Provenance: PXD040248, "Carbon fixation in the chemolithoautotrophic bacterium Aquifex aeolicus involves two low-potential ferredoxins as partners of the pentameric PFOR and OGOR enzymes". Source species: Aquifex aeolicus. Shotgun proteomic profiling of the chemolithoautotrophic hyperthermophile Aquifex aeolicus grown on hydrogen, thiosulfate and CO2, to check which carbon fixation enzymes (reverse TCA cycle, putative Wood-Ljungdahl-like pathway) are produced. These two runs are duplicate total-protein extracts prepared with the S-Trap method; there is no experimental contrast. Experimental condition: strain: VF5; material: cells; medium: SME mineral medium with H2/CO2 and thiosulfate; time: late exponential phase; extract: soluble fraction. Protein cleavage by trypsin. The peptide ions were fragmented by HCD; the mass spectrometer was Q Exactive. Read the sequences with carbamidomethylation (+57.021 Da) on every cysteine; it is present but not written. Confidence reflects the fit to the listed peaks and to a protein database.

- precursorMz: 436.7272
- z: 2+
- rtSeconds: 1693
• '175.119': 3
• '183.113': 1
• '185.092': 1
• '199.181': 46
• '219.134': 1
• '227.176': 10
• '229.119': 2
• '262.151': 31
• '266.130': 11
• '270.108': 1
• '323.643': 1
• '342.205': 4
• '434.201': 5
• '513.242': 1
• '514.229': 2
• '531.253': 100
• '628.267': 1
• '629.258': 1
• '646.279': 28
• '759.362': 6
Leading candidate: IIDPGDSR
Probability correct: 99%
Other candidates: -
Chemical formula: C36H61N11O14; Theoretical neutral mass: 871.4399 Da; Precursor error: -0.1 ppm; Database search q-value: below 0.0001; Taxon: Aquifex aeolicus; Precursor neutral mass: 871.440 Da
Assignments: 175.119 (y1), 262.151 (y2), 434.201 (y4), 531.253 (y5), 266.130 (y5^2), 646.279 (y6), 323.643 (y6^2), 759.362 (y7), 227.176 (b2), 342.205 (b3), 513.242 (y5-18), 514.229 (y5-17), 628.267 (y6-18), 629.258 (y6-17), 199.181 (a2), 229.119 (internal-ID), 270.108 (internal-DPG)